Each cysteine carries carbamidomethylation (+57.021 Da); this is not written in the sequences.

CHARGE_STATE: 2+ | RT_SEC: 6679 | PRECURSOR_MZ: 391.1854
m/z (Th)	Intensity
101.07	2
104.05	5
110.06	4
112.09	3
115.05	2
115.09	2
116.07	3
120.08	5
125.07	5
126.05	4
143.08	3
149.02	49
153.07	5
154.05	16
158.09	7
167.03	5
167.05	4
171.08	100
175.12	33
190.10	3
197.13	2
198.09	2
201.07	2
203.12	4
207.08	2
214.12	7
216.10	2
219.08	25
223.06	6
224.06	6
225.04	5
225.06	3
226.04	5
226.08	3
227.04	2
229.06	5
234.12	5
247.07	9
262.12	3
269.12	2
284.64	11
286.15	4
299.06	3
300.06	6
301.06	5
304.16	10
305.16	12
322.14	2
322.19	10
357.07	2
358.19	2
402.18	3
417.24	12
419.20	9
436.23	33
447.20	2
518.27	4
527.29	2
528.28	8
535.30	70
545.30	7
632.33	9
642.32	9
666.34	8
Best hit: unidentified
Neutral mass: 780.356 Da

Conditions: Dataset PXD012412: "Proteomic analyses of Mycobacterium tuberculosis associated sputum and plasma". The study's record names Mycobacterium tuberculosis and Homo sapiens. The sample: extract: FASP tryptic digest. Enzyme used for proteolysis: trypsin. Spectra were acquired by HCD fragmentation; the instrument was Q Exactive.